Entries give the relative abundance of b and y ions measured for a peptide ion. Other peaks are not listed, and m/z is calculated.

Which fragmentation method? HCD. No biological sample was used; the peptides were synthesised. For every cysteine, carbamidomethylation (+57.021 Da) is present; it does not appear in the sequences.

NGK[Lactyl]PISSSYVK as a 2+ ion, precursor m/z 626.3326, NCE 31
pic 147.113 intensité 284 y1
pic 172.072 intensité 275 b2
pic 246.181 intensité 50 y2
pic 335.674 intensité 12 y6^2
pic 372.188 intensité 1000 b3
pic 392.216 intensité 6 y7^2
pic 440.742 intensité 68 y8^2
pic 469.241 intensité 72 b4
pic 496.277 intensité 87 y4
pic 540.800 intensité 559 y9^2
pic 583.309 intensité 91 y5
pic 669.357 intensité 7 b6
pic 670.341 intensité 104 y6
pic 756.389 intensité 59 b7
pic 783.425 intensité 37 y7
pic 880.477 intensité 983 y8
pic 1006.484 intensité 16 b9
pic 1080.594 intensité 148 y9

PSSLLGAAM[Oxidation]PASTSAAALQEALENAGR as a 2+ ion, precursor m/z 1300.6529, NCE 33
pic 175.119 intensité 186 y1
pic 232.140 intensité 113 y2
pic 272.124 intensité 289 b3
pic 303.178 intensité 63 y3
pic 385.208 intensité 219 b4
pic 417.220 intensité 244 y4
pic 498.292 intensité 205 b5
pic 546.263 intensité 195 y5
pic 626.351 intensité 141 b7
pic 659.347 intensité 162 y6
pic 697.388 intensité 132 b8
pic 730.384 intensité 158 y7
pic 844.423 intensité 149 b9
pic 859.427 intensité 200 y8
pic 987.485 intensité 194 y9
pic 1100.569 intensité 178 y10
pic 1171.607 intensité 133 y11
pic 1242.644 intensité 248 y12
pic 1313.681 intensité 160 y13
pic 1400.713 intensité 306 y14
pic 1501.760 intensité 211 y15
pic 1588.792 intensité 189 y16
pic 1756.882 intensité 1000 y18

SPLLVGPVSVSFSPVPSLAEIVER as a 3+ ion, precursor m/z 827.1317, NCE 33
pic 175.119 intensité 125 y1
pic 185.092 intensité 108 b2
pic 298.176 intensité 160 b3
pic 304.162 intensité 24 y2
pic 403.230 intensité 41 y3
pic 411.260 intensité 113 b4
pic 507.285 intensité 227 y9^2
pic 510.329 intensité 149 b5
pic 516.314 intensité 51 y4
pic 567.350 intensité 50 b6
pic 645.357 intensité 83 y5
pic 716.394 intensité 159 y6
pic 763.471 intensité 67 b8
pic 829.478 intensité 89 y7
pic 850.503 intensité 64 b9
pic 916.510 intensité 139 y8
pic 949.572 intensité 56 b10
pic 1013.563 intensité 1000 y9
pic 1036.604 intensité 38 b11
pic 1112.631 intensité 79 y10
pic 1209.684 intensité 410 y11
pic 1296.716 intensité 106 y12
pic 1530.816 intensité 41 y14

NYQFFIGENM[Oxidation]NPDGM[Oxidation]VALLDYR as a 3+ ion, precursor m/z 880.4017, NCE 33
pic 175.119 intensité 133 y1
pic 278.114 intensité 145 b2
pic 338.182 intensité 1000 y2
pic 340.192 intensité 27 y5^2
pic 406.172 intensité 466 b3
pic 453.209 intensité 246 y3
pic 553.241 intensité 163 b4
pic 566.293 intensité 216 y4
pic 633.313 intensité 124 y11^2
pic 679.377 intensité 251 y5
pic 700.309 intensité 84 b5
pic 750.414 intensité 404 y6
pic 813.393 intensité 49 b6
pic 849.483 intensité 267 y7
pic 996.518 intensité 37 y8
pic 1053.540 intensité 144 y9
pic 1168.567 intensité 69 y10
pic 1265.620 intensité 351 y11
pic 1374.578 intensité 18 b11
pic 1379.662 intensité 65 y12

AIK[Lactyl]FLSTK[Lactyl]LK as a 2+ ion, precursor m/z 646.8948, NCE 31
pic 147.113 intensité 174 y1
pic 185.128 intensité 346 b2
pic 260.197 intensité 141 y2
pic 381.242 intensité 15 y6^2
pic 385.245 intensité 616 b3
pic 417.242 intensité 7 b7^2
pic 460.313 intensité 206 y3
pic 532.313 intensité 134 b4
pic 554.834 intensité 315 y8^2
pic 561.361 intensité 232 y4
pic 611.376 intensité 17 y9^2
pic 645.397 intensité 53 b5
pic 648.393 intensité 834 y5
pic 732.429 intensité 20 b6
pic 761.477 intensité 817 y6
pic 908.545 intensité 1000 y7
pic 1108.661 intensité 74 y8

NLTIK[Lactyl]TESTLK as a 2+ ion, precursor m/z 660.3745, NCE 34
pic 147.113 intensité 532 y1
pic 228.134 intensité 1000 b2
pic 260.197 intensité 180 y2
pic 329.182 intensité 454 b3
pic 361.245 intensité 155 y3
pic 448.277 intensité 338 y4
pic 480.256 intensité 175 b8^2
pic 577.319 intensité 173 y5
pic 678.367 intensité 505 y6
pic 878.483 intensité 509 y7
pic 1092.615 intensité 98 y9

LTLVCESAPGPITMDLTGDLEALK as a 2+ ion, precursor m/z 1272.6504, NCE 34
pic 147.113 intensité 136 y1
pic 215.139 intensité 270 b2
pic 260.197 intensité 66 y2
pic 328.223 intensité 217 b3
pic 331.234 intensité 141 y3
pic 427.292 intensité 145 b4
pic 460.277 intensité 106 y4
pic 573.361 intensité 188 y5
pic 587.322 intensité 63 b5
pic 688.388 intensité 98 y6
pic 745.409 intensité 260 y7
pic 835.937 intensité 102 y16^2
pic 846.457 intensité 272 y8
pic 959.541 intensité 283 y9
pic 1074.568 intensité 205 y10
pic 1205.608 intensité 189 y11
pic 1306.656 intensité 290 y12
pic 1516.793 intensité 161 y14
pic 1573.814 intensité 83 y15
pic 1670.867 intensité 1000 y16